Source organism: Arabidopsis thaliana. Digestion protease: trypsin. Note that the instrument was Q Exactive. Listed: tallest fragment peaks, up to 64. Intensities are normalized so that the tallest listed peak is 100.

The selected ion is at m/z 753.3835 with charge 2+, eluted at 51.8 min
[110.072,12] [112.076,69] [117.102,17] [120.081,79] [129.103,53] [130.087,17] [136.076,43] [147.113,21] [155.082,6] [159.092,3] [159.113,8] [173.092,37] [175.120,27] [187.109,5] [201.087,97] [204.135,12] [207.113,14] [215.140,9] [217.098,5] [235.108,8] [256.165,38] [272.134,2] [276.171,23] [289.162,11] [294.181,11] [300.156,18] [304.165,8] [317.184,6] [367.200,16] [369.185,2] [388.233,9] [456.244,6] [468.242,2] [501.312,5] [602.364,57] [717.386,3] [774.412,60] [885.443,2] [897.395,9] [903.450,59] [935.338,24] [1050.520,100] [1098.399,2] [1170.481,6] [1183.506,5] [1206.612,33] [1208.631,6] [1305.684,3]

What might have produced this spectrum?
AEVK[Formyl]FEGDTLVNR
Certainty: 90%

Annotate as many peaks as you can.
y9 at 1050.520, b2 at 201.087, F immonium at 120.081, y7 at 774.412, y8 at 903.450, y5 at 602.364, internal VK[Formyl] at 256.165, a2 at 173.092, y10 at 1206.612, y1 at 175.120, internal K[Formyl]F-CO at 276.171, b3 at 300.156, y2 at 289.162, y3 at 388.233, internal TL at 215.140, internal K[Formyl]F at 304.165, b4 at 456.244, y4 at 501.312, y6 at 717.386, y11 at 1305.684, y8-H2O at 885.443, y2-NH3 at 272.134

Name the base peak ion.
The peak at m/z 1050.520 belongs to y9, i.e. the last 9 residues (FEGDTLVNR), charge 1+.